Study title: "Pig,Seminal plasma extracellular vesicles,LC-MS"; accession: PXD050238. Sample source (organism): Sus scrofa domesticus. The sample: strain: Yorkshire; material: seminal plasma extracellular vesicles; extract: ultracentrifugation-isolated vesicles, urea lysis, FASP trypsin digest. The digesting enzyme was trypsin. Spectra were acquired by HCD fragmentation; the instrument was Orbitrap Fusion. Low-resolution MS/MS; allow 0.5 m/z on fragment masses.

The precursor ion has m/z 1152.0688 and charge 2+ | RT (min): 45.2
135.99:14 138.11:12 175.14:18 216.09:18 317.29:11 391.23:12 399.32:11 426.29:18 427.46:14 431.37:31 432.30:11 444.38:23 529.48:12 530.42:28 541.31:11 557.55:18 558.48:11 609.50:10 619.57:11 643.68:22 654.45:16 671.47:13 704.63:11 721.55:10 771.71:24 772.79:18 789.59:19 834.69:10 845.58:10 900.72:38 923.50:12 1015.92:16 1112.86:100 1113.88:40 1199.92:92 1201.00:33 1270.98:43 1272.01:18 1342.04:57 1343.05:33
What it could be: {"LDSQLNYQAASPDEGALVNAAR": "firm"}
Theoretical neutral mass: 2302.1190 Da
Peak identities: y1 = 175.14, y3 = 317.29, b4-H2O = 426.29, y4 = 431.37, y4 isotope = 432.30, b4 = 444.38, a5 = 529.48, y5 = 530.42, b5 = 557.55, y6 = 643.68, b6-NH3 = 654.45, b6 = 671.47, y8 = 771.71, b7 = 834.69, y9 = 900.72, y10 or b9-H2O = 1015.92, y11 = 1112.86, y11 isotope = 1113.88, y12 = 1199.92, y12 isotope = 1201.00, y13 = 1270.98, y13 isotope = 1272.01, y14 = 1342.04, y14 isotope = 1343.05